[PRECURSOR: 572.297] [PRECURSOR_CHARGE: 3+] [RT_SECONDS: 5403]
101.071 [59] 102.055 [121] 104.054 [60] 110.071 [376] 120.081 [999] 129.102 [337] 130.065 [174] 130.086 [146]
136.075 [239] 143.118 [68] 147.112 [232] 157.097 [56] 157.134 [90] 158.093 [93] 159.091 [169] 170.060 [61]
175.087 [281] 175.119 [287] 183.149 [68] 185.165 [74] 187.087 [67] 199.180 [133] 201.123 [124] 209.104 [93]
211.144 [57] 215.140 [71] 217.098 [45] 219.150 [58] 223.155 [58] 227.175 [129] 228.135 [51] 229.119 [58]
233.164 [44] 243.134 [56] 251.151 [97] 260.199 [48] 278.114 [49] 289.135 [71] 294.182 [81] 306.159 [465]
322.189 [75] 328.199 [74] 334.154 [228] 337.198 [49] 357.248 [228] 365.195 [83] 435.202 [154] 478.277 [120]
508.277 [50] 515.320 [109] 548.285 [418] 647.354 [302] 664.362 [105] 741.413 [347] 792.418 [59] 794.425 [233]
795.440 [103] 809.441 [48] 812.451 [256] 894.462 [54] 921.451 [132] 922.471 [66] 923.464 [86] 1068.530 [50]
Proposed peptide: GVAHLWQEFVLEMR, probability 0.99
Modifications: none | Molecular formula: C79H119N21O20S | Monoisotopic mass: 1713.8661 Da | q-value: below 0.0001 | Source protein: Rab3 GTPase-activating protein catalytic subunit (RAB3GAP1, Q15042) | Residues: 476-489 | Measured neutral mass: 1713.869 Da
Labelled peaks: immonium F (120.081), y2 (306.159), y4 (548.285), immonium H (110.071), a2 (129.102), y5 (647.354), y1 (175.119), y6 (794.425), immonium W (159.091), y3 (435.202), b8 (921.451), immonium E (102.055), b5 (478.277), b6 (664.362), int(HL) (251.151), int(AH) (209.104), y1-NH3 (158.093), y7 (923.464), b4 (365.195), int(AHL) (322.189), y2-NH3 (289.135), int(LE-CO) (215.140), immonium M (104.054), immonium Q (101.071), b7 (792.418), int(HL-CO) (223.155), int(LE) (243.134), b2 (157.097), b3 (228.135), b9 (1068.530), a4 (337.198)

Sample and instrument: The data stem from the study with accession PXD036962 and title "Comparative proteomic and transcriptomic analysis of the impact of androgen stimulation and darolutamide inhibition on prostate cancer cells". Origin (species): Homo sapiens. Sample conditions: strain: VCaP; material: prostate cancer cell line. Cleavage enzyme: trypsin. MS/MS on Q Exactive Plus, fragmentation by HCD.